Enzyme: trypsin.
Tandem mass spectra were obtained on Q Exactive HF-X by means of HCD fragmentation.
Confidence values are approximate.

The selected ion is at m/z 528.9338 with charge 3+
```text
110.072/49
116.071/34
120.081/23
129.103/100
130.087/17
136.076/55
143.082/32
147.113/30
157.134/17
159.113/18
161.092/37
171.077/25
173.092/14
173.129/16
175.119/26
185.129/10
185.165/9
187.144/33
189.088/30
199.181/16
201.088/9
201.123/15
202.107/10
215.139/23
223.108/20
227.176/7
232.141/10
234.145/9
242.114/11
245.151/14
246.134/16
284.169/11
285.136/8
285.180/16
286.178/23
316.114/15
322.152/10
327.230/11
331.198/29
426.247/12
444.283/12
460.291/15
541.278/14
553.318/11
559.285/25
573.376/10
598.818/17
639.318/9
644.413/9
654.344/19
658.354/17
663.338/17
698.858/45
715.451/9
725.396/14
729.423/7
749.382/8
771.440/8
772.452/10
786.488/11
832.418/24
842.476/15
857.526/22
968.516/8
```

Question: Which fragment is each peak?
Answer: 110.07 = Imm-H, 129.10 = y1-H2O, 130.09 = y1-NH3, 147.11 = y1, 161.09 = a2, 171.08 = b2-H2O, 189.09 = b2, 242.11 = b3-H2O, 284.17 = y2, 316.11 = internal AED, 426.25 = y4, 541.28 = y5, 598.82 = y11++, 663.34 = y12++, 698.86 = y13++, 725.40 = y7, 749.38 = y14++, 968.52 = y9

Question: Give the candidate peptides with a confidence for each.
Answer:
  STAEDIDKALDAAHK: 99%
Apparently also in the isolation window: TLALVGPSGGGK (2+, m/z 528.81): 215.14 = b2, 286.18 = b3, 559.29 = y7, 658.35 = y8, 771.44 = y9, 842.48 = y10